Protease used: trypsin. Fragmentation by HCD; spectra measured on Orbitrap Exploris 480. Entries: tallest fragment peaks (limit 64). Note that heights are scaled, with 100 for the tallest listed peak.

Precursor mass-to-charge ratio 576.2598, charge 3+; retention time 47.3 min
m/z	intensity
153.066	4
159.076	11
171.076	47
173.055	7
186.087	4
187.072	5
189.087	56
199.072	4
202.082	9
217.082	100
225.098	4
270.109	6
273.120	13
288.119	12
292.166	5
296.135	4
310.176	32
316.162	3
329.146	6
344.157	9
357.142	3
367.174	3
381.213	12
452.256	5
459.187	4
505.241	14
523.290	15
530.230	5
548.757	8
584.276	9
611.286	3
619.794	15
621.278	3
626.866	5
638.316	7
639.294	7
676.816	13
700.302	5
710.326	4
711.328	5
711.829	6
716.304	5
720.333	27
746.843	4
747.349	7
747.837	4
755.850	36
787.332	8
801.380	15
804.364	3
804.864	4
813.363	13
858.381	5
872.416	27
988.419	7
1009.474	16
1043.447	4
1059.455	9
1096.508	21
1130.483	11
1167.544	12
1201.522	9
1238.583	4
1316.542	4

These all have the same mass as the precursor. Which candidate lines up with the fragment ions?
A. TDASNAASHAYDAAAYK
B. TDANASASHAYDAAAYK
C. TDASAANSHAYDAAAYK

A
Matched b and y ions stand at 21 for A, 18 for B and 17 for C.

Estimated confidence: 99%
Peak labels:
b2 217.082
a2 189.087
y15++ 755.850
y2 310.176
y14++ 720.333
y8 872.416
y10 1096.508
y9 1009.474
y12++ 619.794
y7 801.380
y5 523.290
y9++ 505.241
y13++ 676.816
ASN internal 273.120
y16++ 813.363
y3 381.213
b3 288.119
y11 1167.544
AS internal 159.076
ASNA internal 344.157
SN internal 202.082
y11++ 584.276
y10++ 548.757
y6 638.316
y15-H2O++ isotope 747.349
b3-H2O 270.109
y14-H2O++ isotope 711.829
DAAA internal 329.146
y4 452.256
y2-H2O 292.166
y14-H2O++ 711.328
DA internal 187.072
b2-H2O 199.072
y12 1238.583
SH internal 225.098
y16-H2O++ isotope 804.864
NA internal 186.087
y15-H2O++ 746.843
ASH internal 296.135
y12-NH3++ 611.286
y16-H2O++ 804.364
b4-H2O 357.142
AASH internal 367.174